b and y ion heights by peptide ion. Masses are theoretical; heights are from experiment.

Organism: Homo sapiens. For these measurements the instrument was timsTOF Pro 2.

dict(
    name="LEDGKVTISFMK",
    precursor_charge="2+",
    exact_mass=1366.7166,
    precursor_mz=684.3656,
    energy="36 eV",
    ms2=[(243.134, 12, "b2"), (278.153, 92, "y2"), (358.161, 76, "b3"), (415.182, 25, "b4"), (512.254, 62, "y4"), (543.277, 31, "b5"), (625.338, 12, "y5"), (642.346, 43, "b6"), (726.385, 100, "y6"), (743.393, 56, "b7"), (825.454, 44, "y7"), (856.477, 60, "b8"), (1010.570, 88, "y9"), (1090.578, 12, "b10"), (1125.597, 49, "y10"), (1254.640, 54, "y11")]
)

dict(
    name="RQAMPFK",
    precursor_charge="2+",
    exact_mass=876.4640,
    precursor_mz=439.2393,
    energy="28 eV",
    ms2=[(285.167, 15, "b2"), (294.181, 3, "y2"), (356.204, 52, "b3"), (391.234, 6, "y3"), (487.245, 100, "b4"), (522.274, 5, "y4"), (584.297, 5, "b5"), (593.312, 2, "y5"), (731.366, 21, "b6")]
)

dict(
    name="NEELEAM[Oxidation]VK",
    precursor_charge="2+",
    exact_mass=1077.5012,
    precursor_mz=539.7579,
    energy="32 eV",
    ms2=[(244.093, 17, "b2"), (246.181, 84, "y2"), (373.135, 40, "b3"), (593.296, 96, "y5"), (706.380, 100, "y6"), (835.423, 34, "y7")]
)

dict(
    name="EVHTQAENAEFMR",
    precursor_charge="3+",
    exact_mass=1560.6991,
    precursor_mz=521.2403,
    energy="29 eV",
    ms2=[(306.159, 34, "y2"), (366.177, 32, "b3"), (398.185, 6, "b7++"), (453.228, 100, "y3"), (455.207, 4, "b8++"), (467.225, 19, "b4"), (490.725, 12, "b9++"), (582.270, 83, "y4"), (595.283, 25, "b5"), (653.308, 68, "y5"), (666.321, 56, "b6"), (667.301, 14, "y11++"), (694.301, 16, "b12++"), (767.350, 50, "y6"), (795.363, 38, "b7"), (896.393, 2, "y7"), (909.406, 12, "b8"), (967.430, 10, "y8"), (980.443, 8, "b9"), (1109.486, 9, "b10"), (1196.536, 2, "y10")]
)

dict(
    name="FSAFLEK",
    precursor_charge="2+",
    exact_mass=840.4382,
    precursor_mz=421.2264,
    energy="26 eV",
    ms2=[(235.108, 18, "b2"), (276.155, 52, "y2"), (306.145, 23, "b3"), (389.239, 48, "y3"), (536.308, 23, "y4"), (607.345, 24, "y5"), (694.377, 100, "y6")]
)

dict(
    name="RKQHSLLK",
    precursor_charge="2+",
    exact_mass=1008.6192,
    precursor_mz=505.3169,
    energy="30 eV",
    ms2=[(373.281, 100, "y3"), (413.262, 44, "b3"), (460.313, 59, "y4"), (550.321, 81, "b4"), (597.372, 46, "y5"), (637.353, 19, "b5"), (725.430, 47, "y6"), (750.437, 63, "b6"), (863.521, 17, "b7")]
)

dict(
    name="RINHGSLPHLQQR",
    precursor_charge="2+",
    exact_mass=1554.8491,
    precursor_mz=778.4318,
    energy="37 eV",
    ms2=[(778.432, 100, "y6"), (1172.628, 25, "y10"), (1381.745, 43, "b12"), (1399.755, 38, "y12")]
)

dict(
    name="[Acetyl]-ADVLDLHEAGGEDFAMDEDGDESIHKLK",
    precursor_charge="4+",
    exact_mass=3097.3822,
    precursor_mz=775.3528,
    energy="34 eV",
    ms2=[(260.197, 28, "y2"), (328.150, 80, "b3"), (388.292, 20, "y3"), (427.758, 29, "y7++"), (441.234, 25, "b4"), (513.783, 100, "y9++"), (525.351, 56, "y4"), (635.817, 18, "y11++"), (756.336, 56, "b14++"), (758.851, 41, "y13++"), (794.370, 37, "y14++"), (854.509, 46, "y7"), (867.904, 21, "y15++"), (925.417, 40, "y16++"), (989.939, 31, "y17++"), (1018.449, 37, "y18++"), (1026.558, 8, "y9"), (1046.960, 33, "y19++"), (1063.505, 23, "b10"), (1082.479, 12, "y20++"), (1122.947, 56, "b21++"), (1141.585, 8, "y10"), (1147.000, 21, "y21++"), (1215.529, 20, "y22++"), (1329.585, 62, "y24++"), (1385.654, 8, "y12")]
)

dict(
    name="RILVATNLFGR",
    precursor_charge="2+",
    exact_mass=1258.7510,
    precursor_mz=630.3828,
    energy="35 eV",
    ms2=[(270.192, 55, "b2"), (383.277, 42, "b3"), (482.345, 20, "b4"), (492.293, 25, "y4"), (553.382, 9, "b5"), (606.336, 22, "y5"), (654.430, 21, "b6"), (707.383, 46, "y6"), (768.473, 65, "b7"), (778.421, 93, "y7"), (877.489, 100, "y8"), (881.557, 65, "b8"), (990.573, 42, "y9"), (1028.625, 19, "b9"), (1085.647, 23, "b10"), (1103.657, 89, "y10")]
)

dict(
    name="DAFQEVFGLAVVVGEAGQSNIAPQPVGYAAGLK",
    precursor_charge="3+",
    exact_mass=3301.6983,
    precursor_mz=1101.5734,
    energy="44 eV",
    ms2=[(334.140, 100, "b3"), (438.253, 38, "y9++"), (459.293, 88, "y5"), (550.809, 74, "y11++"), (586.327, 32, "y12++"), (591.241, 52, "b5"), (679.377, 74, "y7"), (690.309, 38, "b6"), (743.407, 70, "y15++"), (835.947, 78, "y17++"), (875.499, 37, "y9"), (1003.557, 37, "y10"), (1007.483, 30, "b9"), (1014.031, 48, "y21++"), (1063.566, 33, "y22++"), (1078.520, 55, "b10"), (1100.610, 73, "y11"), (1148.618, 74, "y24++"), (1171.647, 48, "y12"), (1177.589, 14, "b11"), (1233.671, 32, "y26++"), (1276.657, 15, "b12"), (1307.205, 32, "y27++"), (1375.726, 51, "b13"), (1485.806, 75, "y15"), (1613.865, 16, "y16")]
)